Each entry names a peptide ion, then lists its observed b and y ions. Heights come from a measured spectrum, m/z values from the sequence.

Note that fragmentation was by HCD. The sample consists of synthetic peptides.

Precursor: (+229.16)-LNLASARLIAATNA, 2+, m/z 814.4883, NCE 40
204.098, 21% y2+;
305.146, 11% y3+;
343.254, 83% b1+;
457.297, 100% b2+;
478.298, 48% b7++;
570.381, 59% b3+;
591.382, 24% b9++;
626.901, 29% b10++;
641.418, 66% b4+;
662.419, 21% b11++;
712.943, 20% b12++;
728.450, 41% b5+;
769.964, 35% b13++;
799.488, 33% b6+;
987.558, 31% y10+;
1058.595, 36% y11+;
1171.679, 27% y12+;
1285.722, 57% y13+

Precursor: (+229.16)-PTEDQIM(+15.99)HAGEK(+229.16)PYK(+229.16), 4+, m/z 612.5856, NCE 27
463.275, 33% y8+++;
497.328, 11% y4++;
512.287, 22% y9+++;
549.981, 7% y10+++;
557.313, 4% b3+;
561.850, 4% y5++;
590.361, 100% y6++;
592.667, 22% y11+++;
599.292, 26% b8++;
604.650, 19% b12+++;
625.879, 74% y7++;
631.010, 4% y12+++;
634.811, 30% b9++;
636.392, 15% y3+;
672.340, 22% b4+;
694.409, 56% y8++;
767.926, 15% y9++;
800.399, 22% b5+;
913.483, 11% b6+;
1060.518, 7% b7+

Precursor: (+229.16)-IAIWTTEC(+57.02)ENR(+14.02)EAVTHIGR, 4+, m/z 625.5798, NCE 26
232.140, 3% y2+;
241.645, 12% y4++;
292.169, 13% y5++;
341.703, 5% y6++;
345.224, 10% y3+;
377.222, 6% y7++;
414.291, 20% b2+;
482.283, 13% y4+;
485.909, 6% y12+++;
527.375, 76% b3+;
528.923, 12% y13+++;
562.606, 26% y14+++;
583.331, 22% y5+;
583.823, 8% y10++;
596.288, 34% y15+++;
648.344, 19% y11++;
658.315, 14% y16+++;
682.399, 5% y6+;
713.455, 39% b4+;
719.032, 5% b16+++;
728.360, 65% y12++;
792.881, 60% y13++;
814.502, 14% b5+;
843.405, 100% y14++;
873.938, 6% b12++;
893.929, 63% y15++;
909.456, 13% b13++;
915.550, 5% b6+;
958.991, 10% b14++;
986.968, 6% y16++;
1009.514, 5% b15++;
1044.593, 3% b7+

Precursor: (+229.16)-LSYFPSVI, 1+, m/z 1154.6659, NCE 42
231.170, 3% y2+;
343.254, 59% b1+;
415.255, 1% y4+;
430.286, 100% b2+;
593.350, 27% b3+;
740.418, 7% b4+

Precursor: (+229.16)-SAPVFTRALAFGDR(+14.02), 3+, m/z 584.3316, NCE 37
189.135, 100% y1+;
317.202, 13% b1+;
361.183, 8% y3+;
388.239, 33% b2+;
494.793, 16% b7++;
508.251, 15% y4+;
510.783, 8% y9++;
579.289, 28% y5+;
586.853, 6% b9++;
622.372, 14% b10++;
682.378, 21% y12++;
692.373, 18% y6+;
695.906, 9% b11++;
717.896, 10% y13++;
731.429, 20% b5+;
763.410, 30% y7+;
781.930, 73% b13++

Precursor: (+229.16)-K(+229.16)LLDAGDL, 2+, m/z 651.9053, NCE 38
132.102, 3% y1+;
247.129, 3% y2+;
464.815, 100% b4++;
500.334, 13% b5++;
528.845, 12% b6++;
586.358, 69% b7++;
587.428, 5% b1+;
700.512, 2% b2+;
813.596, 1% b3+;
928.623, 3% b4+